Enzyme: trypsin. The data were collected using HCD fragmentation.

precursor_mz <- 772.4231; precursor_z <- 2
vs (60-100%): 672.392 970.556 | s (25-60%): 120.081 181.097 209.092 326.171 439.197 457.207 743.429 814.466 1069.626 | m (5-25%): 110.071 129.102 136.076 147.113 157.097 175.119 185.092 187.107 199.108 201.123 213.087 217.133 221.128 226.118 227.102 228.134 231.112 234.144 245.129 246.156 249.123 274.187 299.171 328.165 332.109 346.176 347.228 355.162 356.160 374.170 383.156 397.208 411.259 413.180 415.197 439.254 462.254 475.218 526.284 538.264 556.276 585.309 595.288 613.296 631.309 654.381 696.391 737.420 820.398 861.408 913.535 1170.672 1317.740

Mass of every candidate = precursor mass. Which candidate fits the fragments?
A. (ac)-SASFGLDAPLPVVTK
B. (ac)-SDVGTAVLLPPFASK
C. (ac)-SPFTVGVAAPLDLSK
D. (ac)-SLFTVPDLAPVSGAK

Best fit: C
In terms of matched b and y ions, the counts are 3 for A, 2 for B, 16 for C and 1 for D.

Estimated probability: 99%
Fragment assignments: immonium F at 120.08 | y1-H2O at 129.10 | y1 at 147.11 | internal VG at 157.10 | a2 at 199.11 | internal TV at 201.12 | b2-H2O at 209.09 | internal PF-CO at 217.13 | internal FT-CO at 221.13 | b2 at 227.10 | internal GVA at 228.13 | internal FT-H2O at 231.11 | y2 at 234.14 | internal PF at 245.13 | internal FT at 249.12 | internal GVAA at 299.17 | internal PLD at 326.17 | a3 at 346.18 | y3 at 347.23 | b3-H2O at 356.16 | b3 at 374.17 | internal APLD at 397.21 | internal PLDL at 439.25 | b4-H2O at 457.21 | y4 at 462.25 | b4 at 475.22 | internal PLDLS at 526.28 | b5-H2O at 556.28 | b6-H2O at 613.30 | b6 at 631.31 | y6-H2O at 654.38 | y6 at 672.39 | y7 at 743.43 | y8 at 814.47 | y9 at 913.54 | y10 at 970.56 | y11 at 1069.63 | y12 at 1170.67 | y13 at 1317.74